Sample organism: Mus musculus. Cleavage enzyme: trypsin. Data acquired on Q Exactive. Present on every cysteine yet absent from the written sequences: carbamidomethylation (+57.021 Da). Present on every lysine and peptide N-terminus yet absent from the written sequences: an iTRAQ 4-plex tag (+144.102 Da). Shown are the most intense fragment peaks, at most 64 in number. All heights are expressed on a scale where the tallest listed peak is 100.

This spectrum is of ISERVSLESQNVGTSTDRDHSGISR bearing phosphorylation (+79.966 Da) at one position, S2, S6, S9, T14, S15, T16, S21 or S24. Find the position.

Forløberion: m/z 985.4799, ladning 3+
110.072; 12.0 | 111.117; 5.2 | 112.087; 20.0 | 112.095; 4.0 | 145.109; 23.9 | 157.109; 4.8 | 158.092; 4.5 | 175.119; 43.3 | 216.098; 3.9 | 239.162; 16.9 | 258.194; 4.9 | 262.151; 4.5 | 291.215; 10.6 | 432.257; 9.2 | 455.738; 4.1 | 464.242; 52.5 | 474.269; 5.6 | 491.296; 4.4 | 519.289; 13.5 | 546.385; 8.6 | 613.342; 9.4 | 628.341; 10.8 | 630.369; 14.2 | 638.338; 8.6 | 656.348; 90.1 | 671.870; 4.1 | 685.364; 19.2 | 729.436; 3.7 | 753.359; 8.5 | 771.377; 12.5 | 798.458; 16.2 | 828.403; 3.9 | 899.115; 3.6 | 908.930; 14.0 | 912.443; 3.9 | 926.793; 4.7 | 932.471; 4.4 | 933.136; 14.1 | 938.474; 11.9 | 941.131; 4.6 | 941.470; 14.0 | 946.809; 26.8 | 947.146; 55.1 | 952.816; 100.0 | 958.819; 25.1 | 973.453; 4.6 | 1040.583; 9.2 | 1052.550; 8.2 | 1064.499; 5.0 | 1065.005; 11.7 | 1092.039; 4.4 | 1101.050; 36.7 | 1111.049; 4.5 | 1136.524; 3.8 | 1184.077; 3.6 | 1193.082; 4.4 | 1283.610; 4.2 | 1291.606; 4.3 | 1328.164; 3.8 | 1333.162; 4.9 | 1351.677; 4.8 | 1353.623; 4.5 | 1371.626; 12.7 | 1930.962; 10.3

Supporting ion data: y17^2 at 908.930 and y18^2 at 973.453. Fit: S6, not S9. Supporting ion data: b3 at 474.269, b4 at 630.369 and b5 at 729.436. Fit: S6, not S2. The fragment evidence, y17^2 at 908.930 and y18^2 at 973.453, agrees with S6 but not with T14. The peptide is ISERVS[Phospho]LESQNVGTSTDRDHSGISR, with the modification on S6.

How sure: near certain, 99%
Fragment annotation: 110.072 Imm-H | 112.087 Imm-R-17 | 145.109 cleaved tag | 157.109 y1-18 | 158.092 y1-17 | 175.119 y1 | 216.098 SQ internal | 258.194 b1 | 262.151 y2 | 432.257 y4 | 464.242 y8^2 | 474.269 b3 | 519.289 y5 | 613.342 b4-17 | 628.341 b10-98^2 | 630.369 b4 | 638.338 y6-18 | 656.348 y6 | 685.364 b11-98^2 | 729.436 b5 | 753.359 y7-18 | 771.377 y7 | 798.458 b6-98 | 908.930 y17^2 | 952.816 precursor-98^3 | 973.453 y18^2 | 1040.583 b8-98 | 1064.499 y20-98^2 | 1065.005 y20-98^2 13C | 1101.050 b19-98^2 | 1371.626 y13-17